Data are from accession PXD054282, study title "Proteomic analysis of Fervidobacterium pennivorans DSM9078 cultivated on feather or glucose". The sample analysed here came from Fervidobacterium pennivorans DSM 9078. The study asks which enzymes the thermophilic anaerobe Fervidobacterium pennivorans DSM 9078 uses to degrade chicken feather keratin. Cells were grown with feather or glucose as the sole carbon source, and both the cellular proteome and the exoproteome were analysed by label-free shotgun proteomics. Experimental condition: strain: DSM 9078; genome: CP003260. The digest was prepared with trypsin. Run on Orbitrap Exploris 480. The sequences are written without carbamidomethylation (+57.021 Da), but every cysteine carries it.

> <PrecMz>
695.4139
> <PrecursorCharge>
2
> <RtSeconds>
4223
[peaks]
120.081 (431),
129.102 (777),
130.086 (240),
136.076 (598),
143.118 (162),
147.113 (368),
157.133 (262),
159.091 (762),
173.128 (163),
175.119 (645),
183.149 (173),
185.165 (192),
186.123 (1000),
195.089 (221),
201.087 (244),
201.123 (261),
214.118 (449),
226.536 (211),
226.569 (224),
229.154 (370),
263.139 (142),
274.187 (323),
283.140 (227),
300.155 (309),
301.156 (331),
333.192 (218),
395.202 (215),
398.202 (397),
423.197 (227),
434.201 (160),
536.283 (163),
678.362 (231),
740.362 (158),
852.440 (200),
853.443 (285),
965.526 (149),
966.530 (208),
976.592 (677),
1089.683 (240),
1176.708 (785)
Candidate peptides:
* NVSLGNLLYLKR 0.90
Formula: C63H108N18O17; Theoretical neutral mass: 1388.8140 Da; Intensity explained: 34%; Bonds covered: 4 of 11
Fragment assignments: 136.076 (immonium Y), 175.119 (y1), 186.123 (a2), 214.118 (b2), 283.140 (b3-H2O), 976.592 (y8), 1089.683 (y9), 1176.708 (y10)